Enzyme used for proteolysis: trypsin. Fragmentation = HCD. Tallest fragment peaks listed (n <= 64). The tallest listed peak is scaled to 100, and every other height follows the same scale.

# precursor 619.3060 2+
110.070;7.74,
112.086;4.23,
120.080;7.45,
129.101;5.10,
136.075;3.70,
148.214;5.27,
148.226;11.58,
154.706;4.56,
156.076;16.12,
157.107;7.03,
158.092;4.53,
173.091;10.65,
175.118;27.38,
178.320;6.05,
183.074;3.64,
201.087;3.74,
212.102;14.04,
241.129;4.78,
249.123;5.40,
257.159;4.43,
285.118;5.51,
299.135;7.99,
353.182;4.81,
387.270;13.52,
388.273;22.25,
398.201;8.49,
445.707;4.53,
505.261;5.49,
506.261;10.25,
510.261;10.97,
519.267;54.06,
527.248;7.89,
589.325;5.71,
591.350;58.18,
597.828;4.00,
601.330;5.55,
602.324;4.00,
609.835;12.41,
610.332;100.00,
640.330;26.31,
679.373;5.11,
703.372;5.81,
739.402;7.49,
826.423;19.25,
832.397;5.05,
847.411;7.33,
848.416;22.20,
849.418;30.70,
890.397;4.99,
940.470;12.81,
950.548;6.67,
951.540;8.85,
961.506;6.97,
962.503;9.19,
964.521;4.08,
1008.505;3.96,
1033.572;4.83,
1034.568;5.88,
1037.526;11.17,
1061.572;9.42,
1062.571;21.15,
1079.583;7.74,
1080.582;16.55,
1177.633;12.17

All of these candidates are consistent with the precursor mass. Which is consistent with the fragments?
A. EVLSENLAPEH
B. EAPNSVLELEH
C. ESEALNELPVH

Answer: B (EAPNSVLELEH). Compare the matched b and y ions: 3 for A, 11 for B and 1 for C.

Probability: 99%
Annotated peaks: 110.07: immonium H, 156.08: y1, 173.09: a2, 183.07: b2-H2O, 201.09: b2, 285.12: y2, 299.14: int. PNS, 398.20: y3, 510.26: y9-H2O++, 519.27: y9++, 527.25: y4, 640.33: y5, 739.40: y6, 826.42: y7, 940.47: y8, 1037.53: y9